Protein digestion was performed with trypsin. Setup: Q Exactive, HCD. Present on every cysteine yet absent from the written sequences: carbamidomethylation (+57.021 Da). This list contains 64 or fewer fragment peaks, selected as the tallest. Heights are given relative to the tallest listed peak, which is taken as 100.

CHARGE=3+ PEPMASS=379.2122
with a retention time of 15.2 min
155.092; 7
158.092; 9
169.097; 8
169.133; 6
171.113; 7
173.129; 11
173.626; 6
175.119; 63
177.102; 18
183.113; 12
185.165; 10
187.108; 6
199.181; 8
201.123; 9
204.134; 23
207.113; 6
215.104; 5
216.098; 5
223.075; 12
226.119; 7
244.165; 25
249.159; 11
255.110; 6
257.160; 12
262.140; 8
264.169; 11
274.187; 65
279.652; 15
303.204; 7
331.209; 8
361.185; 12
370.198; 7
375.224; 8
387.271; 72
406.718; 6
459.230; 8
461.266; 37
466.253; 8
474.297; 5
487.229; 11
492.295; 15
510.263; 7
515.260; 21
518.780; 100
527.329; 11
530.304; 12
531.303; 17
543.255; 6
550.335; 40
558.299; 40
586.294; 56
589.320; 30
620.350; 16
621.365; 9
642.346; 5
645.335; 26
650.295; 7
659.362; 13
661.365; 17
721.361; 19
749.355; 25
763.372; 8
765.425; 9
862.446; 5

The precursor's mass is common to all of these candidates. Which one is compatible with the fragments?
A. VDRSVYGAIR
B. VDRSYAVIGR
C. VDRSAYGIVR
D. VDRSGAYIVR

D
Compare the matched b and y ions: 5 for A, 5 for B, 9 for C and 13 for D.

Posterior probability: 99%
Peak assignments:
| m/z | ion |
|---|---|
| 158.092 | y1-NH3 |
| 175.119 | y1 |
| 177.102 | b3-H2O^2 |
| 187.108 | a2 |
| 215.104 | b2 |
| 216.098 | SGA internal |
| 257.160 | y2-NH3 |
| 274.187 | y2 |
| 387.271 | y3 |
| 461.266 | y8^2 |
| 510.263 | y9-NH3^2 |
| 515.260 | b5 |
| 518.780 | y9^2 |
| 550.335 | y4 |
| 558.299 | a6 |
| 586.294 | b6 |
| 621.365 | y5 |
| 661.365 | y6-NH3 |
| 721.361 | a7 |
| 749.355 | b7 |
| 765.425 | y7 |
| 862.446 | b8 |